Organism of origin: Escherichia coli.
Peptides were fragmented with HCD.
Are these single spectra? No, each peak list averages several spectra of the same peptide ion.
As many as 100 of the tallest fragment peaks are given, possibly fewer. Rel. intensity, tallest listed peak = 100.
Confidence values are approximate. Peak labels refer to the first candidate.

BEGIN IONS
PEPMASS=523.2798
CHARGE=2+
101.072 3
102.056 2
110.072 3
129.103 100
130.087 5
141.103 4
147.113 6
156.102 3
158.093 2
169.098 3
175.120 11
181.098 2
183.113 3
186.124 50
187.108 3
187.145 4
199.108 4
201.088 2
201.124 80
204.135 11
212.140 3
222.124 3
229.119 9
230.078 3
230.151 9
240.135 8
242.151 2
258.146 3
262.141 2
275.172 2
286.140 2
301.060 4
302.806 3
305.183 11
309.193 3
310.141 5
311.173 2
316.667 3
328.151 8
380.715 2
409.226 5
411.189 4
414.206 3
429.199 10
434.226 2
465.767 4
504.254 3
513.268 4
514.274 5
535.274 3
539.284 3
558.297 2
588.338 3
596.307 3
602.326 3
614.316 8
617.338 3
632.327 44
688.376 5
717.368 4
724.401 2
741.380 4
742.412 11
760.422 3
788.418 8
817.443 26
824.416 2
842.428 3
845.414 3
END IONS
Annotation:
m/z 204.14: y2 +KG
m/z 305.18: y3 +T
m/z 434.23: y4 +E
m/z 535.27: y5 +T
m/z 632.33: y6 +P
m/z 316.67: y6 2+
m/z 760.42: y7 +K
m/z 380.72: y7 2+
m/z 817.44: y8 +G
m/z 409.23: y8 2+
m/z 465.77: y9 2+ +I
m/z 229.12: b2 +DI
m/z 286.14: b3 +G
m/z 741.38: b7
m/z 842.43: b8 +T
m/z 186.12: y2-H2O
m/z 187.11: y2-NH3
m/z 614.32: y6-H2O
m/z 742.41: y7-H2O
m/z 824.42: b8-H2O
m/z 201.12: a2
m/z 258.15: a3
m/z 514.27: parent-H2O 2+
m/z 181.10: internal PT-H2O
m/z 199.11: internal PT
m/z 212.14: internal TK-H2O
m/z 230.15: internal TK
m/z 310.14: internal PTE-H2O
m/z 328.15: internal PTE
m/z 429.20: internal PTET
m/z 102.06: imm. E
Best candidate: DIGKPTETKG
Confidence: confident, 99%
Lower-ranked matches: -
Calculated mass: 1044.5451 Da; Matched intensity: 59%; Bonds covered: 8 of 9; Residues the ladder does not order: K9-G10